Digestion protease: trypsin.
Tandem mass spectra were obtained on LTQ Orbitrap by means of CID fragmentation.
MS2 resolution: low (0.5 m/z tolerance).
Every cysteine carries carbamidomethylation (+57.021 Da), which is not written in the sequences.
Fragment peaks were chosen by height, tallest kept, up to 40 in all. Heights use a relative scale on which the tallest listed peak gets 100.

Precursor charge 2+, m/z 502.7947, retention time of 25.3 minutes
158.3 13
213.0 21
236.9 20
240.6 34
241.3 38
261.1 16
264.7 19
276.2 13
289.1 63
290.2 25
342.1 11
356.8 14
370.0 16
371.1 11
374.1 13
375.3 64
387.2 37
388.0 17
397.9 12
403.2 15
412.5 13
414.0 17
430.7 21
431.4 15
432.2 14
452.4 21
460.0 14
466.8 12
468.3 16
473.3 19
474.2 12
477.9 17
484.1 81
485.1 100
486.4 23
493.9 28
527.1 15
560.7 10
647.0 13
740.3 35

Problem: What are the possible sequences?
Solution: TYNVIIPGK - probable, 90%

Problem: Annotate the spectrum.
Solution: y4+ 414.0; y5+ 527.1; y7+ 740.3; b2+ 264.7; b4+ 477.9; b4-H2O+ 460.0; a2+ 236.9; p-H2O++ 493.9

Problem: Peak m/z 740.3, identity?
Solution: Ion: y7+. m/z: 740.3. Corresponds to the last 7 residues (NVIIPGK), charge 1+.

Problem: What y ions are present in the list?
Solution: y4, y5 and y7.

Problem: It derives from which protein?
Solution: Beta sliding clamp (C8U37_11353, A0A2T5IIJ4), residues 200 to 208.

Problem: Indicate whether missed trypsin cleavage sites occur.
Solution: There are none.